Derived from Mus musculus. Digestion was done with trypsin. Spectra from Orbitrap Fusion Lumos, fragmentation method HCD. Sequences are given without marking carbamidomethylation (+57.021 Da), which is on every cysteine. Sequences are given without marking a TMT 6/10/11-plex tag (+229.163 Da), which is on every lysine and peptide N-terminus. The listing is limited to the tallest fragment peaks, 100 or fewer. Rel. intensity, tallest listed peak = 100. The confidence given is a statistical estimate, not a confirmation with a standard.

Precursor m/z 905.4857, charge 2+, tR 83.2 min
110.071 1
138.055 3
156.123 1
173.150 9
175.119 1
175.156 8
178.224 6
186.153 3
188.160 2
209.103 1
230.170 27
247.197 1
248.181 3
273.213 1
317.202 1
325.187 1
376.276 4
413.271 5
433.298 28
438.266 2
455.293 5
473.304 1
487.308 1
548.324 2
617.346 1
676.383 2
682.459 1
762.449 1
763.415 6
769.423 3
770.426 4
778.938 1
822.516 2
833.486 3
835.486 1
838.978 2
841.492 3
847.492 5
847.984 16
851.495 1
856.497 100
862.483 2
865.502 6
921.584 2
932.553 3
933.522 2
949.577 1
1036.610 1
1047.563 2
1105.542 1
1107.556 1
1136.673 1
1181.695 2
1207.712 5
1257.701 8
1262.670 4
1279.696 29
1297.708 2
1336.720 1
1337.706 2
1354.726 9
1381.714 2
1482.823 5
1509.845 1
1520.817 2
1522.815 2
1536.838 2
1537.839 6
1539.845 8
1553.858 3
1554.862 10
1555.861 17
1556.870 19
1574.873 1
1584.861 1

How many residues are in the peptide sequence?
Number of residues: 12.

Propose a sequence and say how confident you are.
S(+79.97)RPLNAVSQDGK
Estimated confidence: 99%

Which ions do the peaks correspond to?
m/z 230.17: cleaved tag
m/z 325.19: int PLN
m/z 376.28: y1+
m/z 433.30: y2+
m/z 455.29: b2-H3PO4+
m/z 548.32: y3+
m/z 676.38: y4+
m/z 856.50: p-H3PO4++
m/z 862.48: y6+
m/z 933.52: y7+
m/z 949.58: b7-H3PO4+
m/z 1036.61: b8-H3PO4+
m/z 1047.56: b7+
m/z 1257.70: y10+
m/z 1279.70: b10-H3PO4+
m/z 1336.72: b11-H3PO4+

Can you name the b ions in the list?
b7.

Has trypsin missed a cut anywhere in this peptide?
Missed sites: 0.

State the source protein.
Y-box-binding protein 3 (Ybx3, Q9JKB3), residues 328 to 339; number of other genes with the same peptide: 1.